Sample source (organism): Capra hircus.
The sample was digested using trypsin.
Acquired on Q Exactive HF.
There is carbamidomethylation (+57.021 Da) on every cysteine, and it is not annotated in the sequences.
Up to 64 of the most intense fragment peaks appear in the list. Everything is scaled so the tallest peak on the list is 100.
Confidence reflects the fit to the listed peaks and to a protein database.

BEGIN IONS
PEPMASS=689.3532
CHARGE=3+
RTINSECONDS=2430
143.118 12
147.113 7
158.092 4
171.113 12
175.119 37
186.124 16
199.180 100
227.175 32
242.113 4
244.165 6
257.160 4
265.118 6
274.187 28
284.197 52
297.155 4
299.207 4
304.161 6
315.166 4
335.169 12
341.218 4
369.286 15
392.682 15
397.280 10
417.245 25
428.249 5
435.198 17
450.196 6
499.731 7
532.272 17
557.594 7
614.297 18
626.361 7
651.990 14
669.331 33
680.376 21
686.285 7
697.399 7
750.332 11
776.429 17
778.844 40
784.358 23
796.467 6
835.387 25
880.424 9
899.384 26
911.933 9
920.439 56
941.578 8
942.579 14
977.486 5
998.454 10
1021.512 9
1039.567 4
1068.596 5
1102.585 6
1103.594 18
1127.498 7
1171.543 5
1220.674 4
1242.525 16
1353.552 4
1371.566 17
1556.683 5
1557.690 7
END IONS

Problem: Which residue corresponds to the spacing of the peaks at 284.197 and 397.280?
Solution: Observed 113.083, residue mass 113.084, matched to leucine or isoleucine (L/I).

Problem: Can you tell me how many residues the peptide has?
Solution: Its length is 18 residues.

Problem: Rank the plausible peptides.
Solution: LIGLLGKEDEVDDHDLER
Conf.: 0.99

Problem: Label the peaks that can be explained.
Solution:
* 175.119 = y1
* 304.161 = y2
* 417.245 = y3
* 532.272 = y4
* 669.331 = y5
* 335.169 = y5^2+
* 784.358 = y6
* 392.682 = y6^2+
* 899.384 = y7
* 450.196 = y7^2+
* 998.454 = y8
* 499.731 = y8^2+
* 1127.498 = y9
* 1242.525 = y10
* 1371.566 = y11
* 686.285 = y11^2+
* 750.332 = y12^2+
* 1556.683 = y13
* 778.844 = y13^2+
* 835.387 = y14^2+
* 920.439 = y16^2+
* 227.175 = b2
* 284.197 = b3
* 397.280 = b4
* 1068.596 = b10
* 158.092 = y1-17
* 1353.552 = y11-18
* 911.933 = y16-17^2+
* 199.180 = a2
* 369.286 = a4
* 143.118 = IG-28 internal
* 171.113 = IG internal
* 186.124 = GK internal
* 297.155 = GKE-18 internal
* 299.207 = LGK internal
* 315.166 = GKE internal
* 341.218 = GLLG internal
* 428.249 = LGKE internal
* 1557.690 = y13 M+1